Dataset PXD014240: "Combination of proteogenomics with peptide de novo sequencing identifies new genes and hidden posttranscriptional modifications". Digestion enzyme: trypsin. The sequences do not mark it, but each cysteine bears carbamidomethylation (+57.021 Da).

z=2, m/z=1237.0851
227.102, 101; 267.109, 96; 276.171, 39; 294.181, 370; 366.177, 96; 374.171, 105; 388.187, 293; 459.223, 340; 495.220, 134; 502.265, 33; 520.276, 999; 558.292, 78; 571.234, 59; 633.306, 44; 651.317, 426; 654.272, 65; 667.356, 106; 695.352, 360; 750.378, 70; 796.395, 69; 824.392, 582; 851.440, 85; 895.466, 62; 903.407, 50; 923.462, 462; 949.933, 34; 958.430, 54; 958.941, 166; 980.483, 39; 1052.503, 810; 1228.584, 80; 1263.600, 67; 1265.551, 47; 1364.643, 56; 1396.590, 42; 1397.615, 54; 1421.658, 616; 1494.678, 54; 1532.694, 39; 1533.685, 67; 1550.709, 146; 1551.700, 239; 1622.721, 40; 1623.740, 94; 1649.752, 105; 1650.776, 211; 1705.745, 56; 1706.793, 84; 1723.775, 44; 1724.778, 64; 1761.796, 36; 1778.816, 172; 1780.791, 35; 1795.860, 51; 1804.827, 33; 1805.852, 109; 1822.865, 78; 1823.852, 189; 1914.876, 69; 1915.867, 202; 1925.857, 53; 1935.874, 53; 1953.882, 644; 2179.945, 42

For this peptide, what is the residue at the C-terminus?
That is lysine (K).

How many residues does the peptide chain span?
21 residues.

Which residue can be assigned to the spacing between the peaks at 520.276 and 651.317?
Gap 131.041: methionine (M), residue mass 131.040.

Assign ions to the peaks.
294.181 y2; 520.276 y4; 651.317 y5; 750.378 y6; 851.440 y7; 980.483 y8; 1421.658 y12; 1550.709 y13; 1649.752 y14; 1778.816 y15; 1915.867 y16; 958.430 y16²⁺; 388.187 b3; 459.223 b4; 558.292 b5; 695.352 b6; 824.392 b7; 923.462 b8; 1052.503 b9; 1263.600 b11; 1364.643 b12; 1622.721 b14; 1723.775 b15; 1822.865 b16; 1953.882 b17; 276.171 y2-H2O; 502.265 y4-H2O; 633.306 y5-H2O; 1532.694 y13-H2O; 1533.685 y13-NH3; 1761.796 y15-NH3; 949.933 y16-NH3²⁺; 1804.827 b16-H2O; 903.407 b16-NH3²⁺; 1935.874 b17-H2O; 667.356 a6; 796.395 a7; 895.466 a8; 227.102 internal EP; 267.109 internal HE; 366.177 internal VHE; 374.171 internal PEF; 495.220 internal HEVE; 571.234 internal PNTEE; 1551.700 y13+i; 1724.778 b15+i

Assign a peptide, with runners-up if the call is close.
[Gln->pyro-Glu]-QYLAVHEVEPNTEETVMPEFK
Confidence in the match: 99%